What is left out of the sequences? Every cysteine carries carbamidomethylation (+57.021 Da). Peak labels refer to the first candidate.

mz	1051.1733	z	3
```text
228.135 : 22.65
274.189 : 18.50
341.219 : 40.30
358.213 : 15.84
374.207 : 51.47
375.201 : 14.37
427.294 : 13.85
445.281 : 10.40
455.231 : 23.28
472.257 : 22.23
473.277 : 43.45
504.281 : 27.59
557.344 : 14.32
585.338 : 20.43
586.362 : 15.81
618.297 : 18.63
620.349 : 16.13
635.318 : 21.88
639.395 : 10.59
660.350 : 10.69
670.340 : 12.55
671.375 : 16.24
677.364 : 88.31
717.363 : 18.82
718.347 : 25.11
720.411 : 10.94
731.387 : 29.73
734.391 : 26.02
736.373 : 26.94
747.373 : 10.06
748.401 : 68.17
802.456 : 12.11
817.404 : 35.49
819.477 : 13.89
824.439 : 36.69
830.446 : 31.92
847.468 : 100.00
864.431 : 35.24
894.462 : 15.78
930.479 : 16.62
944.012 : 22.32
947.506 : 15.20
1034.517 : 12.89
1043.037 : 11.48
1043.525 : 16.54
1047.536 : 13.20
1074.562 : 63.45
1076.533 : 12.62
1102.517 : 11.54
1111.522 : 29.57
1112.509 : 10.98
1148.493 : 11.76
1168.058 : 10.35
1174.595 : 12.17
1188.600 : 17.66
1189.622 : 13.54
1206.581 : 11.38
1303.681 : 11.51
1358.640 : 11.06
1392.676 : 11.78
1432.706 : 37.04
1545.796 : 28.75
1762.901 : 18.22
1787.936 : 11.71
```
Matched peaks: 274.189: y2+ +VR, 504.281: y4+ +TE, 635.318: y5+ +M, 736.373: y6+ +T, 864.431: y7+ +Q, 1074.562: y9+ +PI, 1188.600: y10+ +N, 1392.676: y12+ +GM[Oxidation], 1111.522: y20++, 1168.058: y21++ +I, 718.347: b7+, 817.404: b8+ +V, 930.479: b9+ +I, 618.297: y5-NH3+, 1102.517: y20-H2O++
Peptide call: AFADALEVIPMALSENSGM[Oxidation]NPIQTMTEVR [70%]; or AFADALEVIPM[Oxidation]ALSENSGMNPIQTMTEVR [15%]
Protein's organism: Cricetulus griseus

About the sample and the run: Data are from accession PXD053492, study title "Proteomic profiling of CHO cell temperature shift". Species of origin: Cricetulus griseus. Conditions of this sample: strain: CHO-K1 (monoclonal antibody producing); material: cells; medium: SFM-II; treatment: temperature shift to 31 °C. The sample was digested using trypsin. Fragmentation by HCD; spectra measured on Orbitrap Eclipse.